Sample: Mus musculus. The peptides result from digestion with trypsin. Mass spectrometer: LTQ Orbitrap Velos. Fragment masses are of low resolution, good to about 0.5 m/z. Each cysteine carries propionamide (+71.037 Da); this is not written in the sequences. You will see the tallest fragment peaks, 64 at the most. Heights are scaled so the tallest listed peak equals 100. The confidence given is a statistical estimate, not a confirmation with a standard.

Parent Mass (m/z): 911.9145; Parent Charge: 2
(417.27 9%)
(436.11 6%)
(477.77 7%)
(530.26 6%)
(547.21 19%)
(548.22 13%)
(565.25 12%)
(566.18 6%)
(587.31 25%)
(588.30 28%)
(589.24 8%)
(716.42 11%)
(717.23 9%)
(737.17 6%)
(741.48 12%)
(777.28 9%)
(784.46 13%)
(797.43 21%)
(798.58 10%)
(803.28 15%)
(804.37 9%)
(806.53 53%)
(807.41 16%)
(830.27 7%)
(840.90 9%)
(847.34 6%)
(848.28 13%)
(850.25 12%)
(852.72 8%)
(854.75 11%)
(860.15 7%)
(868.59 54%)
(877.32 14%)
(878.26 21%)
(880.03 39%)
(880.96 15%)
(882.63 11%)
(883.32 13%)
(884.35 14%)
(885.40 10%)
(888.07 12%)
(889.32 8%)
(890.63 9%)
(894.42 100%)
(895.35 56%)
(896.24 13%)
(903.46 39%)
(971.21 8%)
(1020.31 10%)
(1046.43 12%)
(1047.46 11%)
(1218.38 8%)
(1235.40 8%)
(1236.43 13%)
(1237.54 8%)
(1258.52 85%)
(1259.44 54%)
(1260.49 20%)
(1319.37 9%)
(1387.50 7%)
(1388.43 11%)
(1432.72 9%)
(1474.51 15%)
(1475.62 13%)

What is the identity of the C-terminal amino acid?
Arginine, written R.

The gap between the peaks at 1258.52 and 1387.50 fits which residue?
The difference is 128.98, which corresponds to glutamate (E), residue mass 129.04.

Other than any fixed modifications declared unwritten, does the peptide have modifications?
The answer is no.

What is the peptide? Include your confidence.
PNHSEPDQDTDAVLER
Confidence: 99%

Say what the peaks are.
1258.52 = y11, 1259.44 = y11 13C, 806.53 = y14++, 587.31 = y5, 547.21 = b5-H2O, 803.28 = y7, 1474.51 = y13, 1475.62 = y13 13C, 1236.43 = b11, 1046.43 = y9, 565.25 = b5, 1388.43 = b13-H2O, 1020.31 = b9, 417.27 = y3, 777.28 = b7, 804.37 = y7 13C, 1237.54 = b11 13C, 1218.38 = b11-H2O, 1387.50 = y12, 436.11 = b4

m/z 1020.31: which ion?
It is b9 at m/z 1020.31: the first 9 residues (PNHSEPDQD), charge 1+.

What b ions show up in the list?
b4, b5, b7, b9 and b11.